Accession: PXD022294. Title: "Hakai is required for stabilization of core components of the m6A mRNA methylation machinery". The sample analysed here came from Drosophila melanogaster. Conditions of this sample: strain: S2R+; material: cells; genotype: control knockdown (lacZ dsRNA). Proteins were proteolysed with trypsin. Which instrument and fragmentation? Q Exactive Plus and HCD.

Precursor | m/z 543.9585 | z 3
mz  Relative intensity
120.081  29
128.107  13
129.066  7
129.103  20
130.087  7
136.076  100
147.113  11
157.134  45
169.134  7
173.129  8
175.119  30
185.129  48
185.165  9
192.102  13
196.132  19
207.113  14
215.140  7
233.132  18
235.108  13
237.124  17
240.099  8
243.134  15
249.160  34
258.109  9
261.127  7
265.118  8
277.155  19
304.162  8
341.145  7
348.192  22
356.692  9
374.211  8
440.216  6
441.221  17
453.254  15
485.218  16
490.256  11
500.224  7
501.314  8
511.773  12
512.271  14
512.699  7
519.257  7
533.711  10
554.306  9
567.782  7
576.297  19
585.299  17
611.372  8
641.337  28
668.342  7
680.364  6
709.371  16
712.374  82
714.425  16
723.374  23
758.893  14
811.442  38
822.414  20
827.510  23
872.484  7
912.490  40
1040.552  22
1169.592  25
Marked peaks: {"175.119": "y1 +R", "304.162": "y2 +E", "441.221": "y3 +H", "554.306": "y4 +L", "641.337": "y5 +S", "712.374": "y6 +A", "356.692": "y6++", "811.442": "y7 +V", "912.490": "y8 +T", "1040.552": "y9 +Q", "1169.592": "y10 +E", "585.299": "y10++", "723.374": "y12++ +YL", "758.893": "y13++ +A", "185.129": "b2 +IA", "348.192": "b3 +Y", "511.773": "y9-H2O++", "576.297": "y10-H2O++", "157.134": "a2", "207.113": "internal AY-CO", "215.140": "internal LE-CO", "235.108": "internal AY", "240.099": "internal EQ-H2O", "243.134": "internal LE", "249.160": "internal YL-CO", "258.109": "internal EQ", "277.155": "internal YL", "136.076": "immonium Y", "512.271": "y9-H2O++ M+1"}
Candidates:
1) IAYLEQTVASLHER [0.99]
Modifications: none; Monoisotopic mass: 1628.8522 Da; Explained intensity: 65%; Bond coverage: 13 of 13; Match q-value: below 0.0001; Protein match: Asterless (asl, Q9VNE4); Residues: 320-333; Taxon: Drosophila melanogaster; Residues whose order the peaks leave open: none
Apparently also in the isolation window: M[Oxidation]LLNVINVR/2 at m/z 544.32, with b2 261.127, b3 374.211, y4 501.314, y6 714.425, y7 827.510